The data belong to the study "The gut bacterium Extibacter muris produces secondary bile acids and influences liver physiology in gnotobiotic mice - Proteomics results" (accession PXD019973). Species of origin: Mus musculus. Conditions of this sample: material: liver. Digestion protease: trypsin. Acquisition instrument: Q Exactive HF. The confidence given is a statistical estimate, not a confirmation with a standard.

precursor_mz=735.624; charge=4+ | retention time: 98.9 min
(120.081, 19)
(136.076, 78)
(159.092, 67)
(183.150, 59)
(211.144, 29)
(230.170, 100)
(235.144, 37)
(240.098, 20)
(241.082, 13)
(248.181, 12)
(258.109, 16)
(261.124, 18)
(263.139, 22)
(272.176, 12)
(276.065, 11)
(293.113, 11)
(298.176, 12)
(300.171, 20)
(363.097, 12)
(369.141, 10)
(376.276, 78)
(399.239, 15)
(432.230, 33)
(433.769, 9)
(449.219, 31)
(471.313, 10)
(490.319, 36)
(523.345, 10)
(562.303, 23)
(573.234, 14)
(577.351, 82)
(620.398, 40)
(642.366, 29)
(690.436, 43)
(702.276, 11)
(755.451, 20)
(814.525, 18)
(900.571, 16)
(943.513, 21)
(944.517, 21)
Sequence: YVWLVYEQEQPLSC[Carbamidomethyl]DEPILSNK[TMT6plex] [good, 90%]
PTMs: carbamidomethylation on C14 and a TMT 6/10/11-plex tag on K22; Formula: C131[13C]4H204N29[15N]O41S; Monoisotopic mass: 2938.4626 Da; Matched intensity: 75%; Bonds covered: 8 of 21; From protein: Phosphatidylethanolamine-binding protein 1 (Pebp1, P70296); Residues: 120-141; Organism: Mus musculus; Precursor neutral mass: 2938.467 Da
Annotation: 136.076 -> immonium Y, 159.092 -> immonium W, 183.150 -> int. PL-CO, 211.144 -> int. PL, 230.170 -> cleaved tag, 235.144 -> a2, 240.098 -> int. EQ-H2O, 258.109 -> int. EQ, 263.139 -> b2, 272.176 -> int. WL-CO, 276.065 -> int. C[Carbamidomethyl]D, 293.113 -> int. YE, 298.176 -> int. PLS, 300.171 -> int. WL, 363.097 -> int. SC[Carbamidomethyl]D, 376.276 -> y1, 399.239 -> int. VWL, 449.219 -> b3, 490.319 -> y2, 562.303 -> b4, 573.234 -> int. PLSC[Carbamidomethyl]D, 577.351 -> y3, 690.436 -> y4, 702.276 -> int. PLSC[Carbamidomethyl]DE, 900.571 -> y6